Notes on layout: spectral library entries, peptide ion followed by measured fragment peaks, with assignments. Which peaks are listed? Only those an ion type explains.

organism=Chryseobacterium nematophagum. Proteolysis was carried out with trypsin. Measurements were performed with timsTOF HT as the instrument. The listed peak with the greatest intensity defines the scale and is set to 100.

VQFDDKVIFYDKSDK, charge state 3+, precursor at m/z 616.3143
477.272: 16 (y4)
592.294: 29 (y5)
621.842: 17 (y10++)
733.356: 15 (b6)
736.873: 18 (y12++)
755.356: 43 (y6)
810.403: 57 (y13++)
832.421: 19 (b7)
865.918: 21 (y14-NH3++)
902.427: 52 (y7)
1015.510: 50 (y8)
1114.570: 26 (y9)
1601.784: 14 (y13-H2O)
1619.802: 100 (y13)
1747.861: 39 (y14)
1846.935: 49 (precursor)
Estimated confidence: 0.99

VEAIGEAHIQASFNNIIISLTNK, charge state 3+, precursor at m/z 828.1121
300.156: 11 (b3)
562.320: 16 (y5)
675.404: 34 (y6)
734.360: 13 (b14++)
788.485: 53 (y7)
822.433: 11 (precursor-NH3+++)
847.928: 28 (b16++)
901.576: 13 (y8)
1092.096: 12 (y20++)
1188.595: 12 (b12-H2O)
1206.607: 18 (b12)
1353.688: 18 (b13)
1581.763: 34 (b15)
1677.807: 9 (b16-NH3)
1694.851: 60 (b16)
1807.944: 7 (b17)
2070.095: 37 (y19)
2237.184: 30 (y21-NH3)
2254.215: 100 (y21)
2383.258: 21 (y22)
2482.341: 59 (precursor)
Estimated confidence: 0.99